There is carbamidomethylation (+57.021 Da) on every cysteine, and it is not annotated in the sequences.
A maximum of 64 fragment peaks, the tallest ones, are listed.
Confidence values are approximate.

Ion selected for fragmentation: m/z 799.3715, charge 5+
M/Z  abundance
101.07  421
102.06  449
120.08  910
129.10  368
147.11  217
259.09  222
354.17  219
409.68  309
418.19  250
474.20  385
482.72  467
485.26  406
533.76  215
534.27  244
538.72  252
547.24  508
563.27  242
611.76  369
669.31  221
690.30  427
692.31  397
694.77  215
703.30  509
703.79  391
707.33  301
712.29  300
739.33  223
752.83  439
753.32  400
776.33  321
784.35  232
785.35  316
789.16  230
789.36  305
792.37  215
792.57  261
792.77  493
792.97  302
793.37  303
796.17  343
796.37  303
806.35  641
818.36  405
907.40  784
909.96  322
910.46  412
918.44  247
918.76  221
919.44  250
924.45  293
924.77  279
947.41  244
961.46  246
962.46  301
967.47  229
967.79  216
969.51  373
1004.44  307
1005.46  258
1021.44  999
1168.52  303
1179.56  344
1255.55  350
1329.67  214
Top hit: QGQHQQQEEEGGSVLSGFSKHFLAQSFNTNEDTAEK, 0.90
Mods: none
Monoisotopic mass: 3991.8209 Da
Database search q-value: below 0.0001
Labelled peaks: 101.07: a1; 102.06: immonium E; 120.08: immonium F; 129.10: y1-18; 147.11: y1; 259.09: int. EE; 354.17: b6(2+); 409.68: b7-17(2+); 418.19: b7(2+); 474.20: b8-17(2+); 482.72: b8(2+); 538.72: b9-17(2+); 547.24: b9(2+); 563.27: y5; 611.76: b10(2+); 690.30: b6-17; 692.31: y6; 703.30: b13-18(2+); 703.79: b13-17(2+); 707.33: b6; 712.29: b13(2+); 752.83: b14-18(2+); 753.32: b14-17(2+); 806.35: y7; 818.36: b15(2+); 907.40: y8; 924.45: y26(3+); 947.41: b8-17; 967.47: y27(3+); 1021.44: y9; 1168.52: y10; 1179.56: y21(2+); 1255.55: y11

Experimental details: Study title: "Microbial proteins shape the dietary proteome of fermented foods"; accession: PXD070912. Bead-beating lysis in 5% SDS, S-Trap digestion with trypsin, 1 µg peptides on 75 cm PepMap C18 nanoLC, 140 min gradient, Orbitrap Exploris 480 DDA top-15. The sample: material: tempeh; extract: SDS lysate, S-Trap tryptic peptides. Protease for the digest: trypsin. The mass spectrometer used was Orbitrap Exploris 480, with HCD as the fragmentation method.